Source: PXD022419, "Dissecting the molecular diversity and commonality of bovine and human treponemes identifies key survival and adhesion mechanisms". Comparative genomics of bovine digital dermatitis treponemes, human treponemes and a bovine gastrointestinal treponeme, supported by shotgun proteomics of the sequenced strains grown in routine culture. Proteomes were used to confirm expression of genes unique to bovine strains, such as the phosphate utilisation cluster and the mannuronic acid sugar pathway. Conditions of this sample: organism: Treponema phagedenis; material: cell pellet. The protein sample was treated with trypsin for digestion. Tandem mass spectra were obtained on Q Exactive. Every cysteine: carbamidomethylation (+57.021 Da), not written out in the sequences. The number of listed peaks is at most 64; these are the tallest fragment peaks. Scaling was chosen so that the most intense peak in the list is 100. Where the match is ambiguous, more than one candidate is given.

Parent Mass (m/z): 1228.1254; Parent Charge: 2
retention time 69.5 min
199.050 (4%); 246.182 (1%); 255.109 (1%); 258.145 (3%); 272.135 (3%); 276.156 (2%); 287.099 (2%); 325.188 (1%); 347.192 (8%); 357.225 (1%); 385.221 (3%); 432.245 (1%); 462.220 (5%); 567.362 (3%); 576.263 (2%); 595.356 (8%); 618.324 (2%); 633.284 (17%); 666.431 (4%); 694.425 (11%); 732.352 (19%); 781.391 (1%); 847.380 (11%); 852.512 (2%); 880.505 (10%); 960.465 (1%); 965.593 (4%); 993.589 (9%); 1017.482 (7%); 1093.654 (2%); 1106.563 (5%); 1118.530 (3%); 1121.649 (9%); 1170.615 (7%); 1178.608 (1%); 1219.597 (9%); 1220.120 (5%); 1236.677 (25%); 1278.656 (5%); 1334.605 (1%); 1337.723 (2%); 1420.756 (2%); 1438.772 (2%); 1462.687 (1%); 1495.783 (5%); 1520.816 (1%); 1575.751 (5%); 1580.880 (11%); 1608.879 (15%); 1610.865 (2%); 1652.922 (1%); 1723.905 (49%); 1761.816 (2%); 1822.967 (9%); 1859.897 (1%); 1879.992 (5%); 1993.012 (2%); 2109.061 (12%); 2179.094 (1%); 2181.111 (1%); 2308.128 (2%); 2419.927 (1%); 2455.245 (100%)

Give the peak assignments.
[(276.156, "y2 +EK"), (347.192, "y3 +A"), (462.220, "y4 +D"), (576.263, "y5 +N"), (633.284, "y6 +G"), (732.352, "y7 +V"), (847.380, "y8 +D"), (960.465, "y9 +I"), (1017.482, "y10 +G"), (1118.530, "y11 +T"), (1334.605, "y13 +DT"), (1575.751, "y15 +LQ"), (1761.816, "y16 +W"), (1170.615, "y21^2"), (272.135, "b2 +DR"), (385.221, "b3 +I"), (595.356, "b5 +PI"), (694.425, "b6 +V"), (880.505, "b7 +W"), (993.589, "b8 +L"), (1121.649, "b9 +Q"), (1236.677, "b10 +D"), (1337.723, "b11 +T"), (1438.772, "b12 +T"), (1495.783, "b13 +G"), (1608.879, "b14 +I"), (1723.905, "b15 +D"), (1822.967, "b16 +V"), (1879.992, "b17 +G"), (2109.061, "b19 +ND"), (258.145, "y2-18"), (255.109, "b2-17"), (1420.756, "b12-18"), (357.225, "a3"), (567.362, "a5"), (666.431, "a6"), (852.512, "a7"), (965.593, "a8"), (1093.654, "a9"), (1580.880, "a14"), (2455.245, "parent"), (287.099, "int. GND")]

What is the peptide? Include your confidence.
DRIPIVWLQDTTGIDVGNDAEK
Reliability: 99%

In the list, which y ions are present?
y2, y3, y4, y5, y6, y7, y8, y9, y10, y11, y13, y15, y16 and y21.